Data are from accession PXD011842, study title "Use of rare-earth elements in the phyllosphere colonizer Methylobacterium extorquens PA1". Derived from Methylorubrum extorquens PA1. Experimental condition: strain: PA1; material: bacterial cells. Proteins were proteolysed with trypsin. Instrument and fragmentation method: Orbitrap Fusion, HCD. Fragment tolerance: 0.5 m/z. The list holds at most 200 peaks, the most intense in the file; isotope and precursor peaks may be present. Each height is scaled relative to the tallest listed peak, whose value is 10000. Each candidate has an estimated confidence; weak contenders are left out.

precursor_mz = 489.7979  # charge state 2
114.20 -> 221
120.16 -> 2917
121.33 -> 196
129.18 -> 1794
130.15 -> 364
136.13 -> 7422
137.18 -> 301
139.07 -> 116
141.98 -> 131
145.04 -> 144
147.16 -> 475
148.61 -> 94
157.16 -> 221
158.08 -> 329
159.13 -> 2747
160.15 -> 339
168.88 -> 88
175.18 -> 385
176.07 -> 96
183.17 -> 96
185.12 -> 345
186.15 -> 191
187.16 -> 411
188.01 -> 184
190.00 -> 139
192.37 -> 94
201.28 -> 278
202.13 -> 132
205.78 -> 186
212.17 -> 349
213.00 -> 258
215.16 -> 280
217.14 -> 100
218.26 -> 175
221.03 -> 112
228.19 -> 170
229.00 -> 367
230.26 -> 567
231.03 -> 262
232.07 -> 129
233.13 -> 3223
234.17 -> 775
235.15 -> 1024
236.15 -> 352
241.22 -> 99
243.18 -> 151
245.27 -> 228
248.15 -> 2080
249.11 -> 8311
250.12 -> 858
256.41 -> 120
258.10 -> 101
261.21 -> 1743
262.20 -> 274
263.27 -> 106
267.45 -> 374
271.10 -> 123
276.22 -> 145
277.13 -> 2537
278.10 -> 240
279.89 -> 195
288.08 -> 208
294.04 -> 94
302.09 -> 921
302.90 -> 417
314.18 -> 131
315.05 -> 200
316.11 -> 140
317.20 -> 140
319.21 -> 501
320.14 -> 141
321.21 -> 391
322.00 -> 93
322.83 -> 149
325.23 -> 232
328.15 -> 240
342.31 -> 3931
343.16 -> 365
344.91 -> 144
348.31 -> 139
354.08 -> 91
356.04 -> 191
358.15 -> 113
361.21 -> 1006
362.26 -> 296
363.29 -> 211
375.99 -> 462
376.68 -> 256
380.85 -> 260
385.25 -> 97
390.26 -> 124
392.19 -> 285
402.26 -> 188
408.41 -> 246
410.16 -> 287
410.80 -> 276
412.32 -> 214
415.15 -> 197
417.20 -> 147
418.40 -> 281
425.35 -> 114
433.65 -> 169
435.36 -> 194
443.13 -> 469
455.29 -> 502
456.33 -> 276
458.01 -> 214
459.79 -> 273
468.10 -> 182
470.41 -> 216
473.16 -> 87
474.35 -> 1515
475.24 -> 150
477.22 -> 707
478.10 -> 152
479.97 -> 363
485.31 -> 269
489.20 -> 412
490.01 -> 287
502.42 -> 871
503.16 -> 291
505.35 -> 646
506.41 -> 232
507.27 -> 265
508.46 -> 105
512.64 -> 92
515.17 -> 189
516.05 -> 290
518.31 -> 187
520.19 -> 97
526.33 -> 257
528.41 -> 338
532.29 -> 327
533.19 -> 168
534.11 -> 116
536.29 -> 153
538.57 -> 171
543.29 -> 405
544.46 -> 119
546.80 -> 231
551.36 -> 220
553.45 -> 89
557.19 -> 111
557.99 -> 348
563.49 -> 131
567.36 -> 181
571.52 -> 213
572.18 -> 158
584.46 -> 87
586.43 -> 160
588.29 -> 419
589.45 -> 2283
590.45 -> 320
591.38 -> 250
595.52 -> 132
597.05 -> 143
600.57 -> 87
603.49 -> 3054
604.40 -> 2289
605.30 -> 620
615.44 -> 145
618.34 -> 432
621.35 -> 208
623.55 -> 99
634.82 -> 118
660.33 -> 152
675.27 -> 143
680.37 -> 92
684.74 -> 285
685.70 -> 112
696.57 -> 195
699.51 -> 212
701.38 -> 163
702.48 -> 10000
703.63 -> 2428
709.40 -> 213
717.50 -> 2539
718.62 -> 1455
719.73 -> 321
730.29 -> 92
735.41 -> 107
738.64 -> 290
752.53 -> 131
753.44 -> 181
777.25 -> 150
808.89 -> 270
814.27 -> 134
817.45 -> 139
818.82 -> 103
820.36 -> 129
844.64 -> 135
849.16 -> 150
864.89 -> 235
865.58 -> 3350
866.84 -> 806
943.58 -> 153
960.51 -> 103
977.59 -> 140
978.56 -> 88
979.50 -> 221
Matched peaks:
- 702.48: y6+
- 249.11: a2+
- 136.13: immonium Y
- 865.58: y7+
- 277.13: b2+
- 703.63: y6+ M+1
- 589.45: y5+
- 248.15: y2+
- 129.18: y1-H2O+
- 474.35: y4+
- 361.21: y3+
- 505.35: b4+
- 147.16: y1+
- 618.34: b5+
- 590.45: y5+ M+1
- 506.41: b4+ M+1
- 475.24: y4+ M+1
Match: IYLDIITK
Estimated confidence: near certain
PTMs: none
Formula: C47H79N9O13
Mass error: +1.5 ppm
Bond coverage: 7 of 7
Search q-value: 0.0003
From protein: CTP synthase (pyrG, B7KUU9)
Precursor neutral mass: 977.581 Da
Order not shown by the fragments: none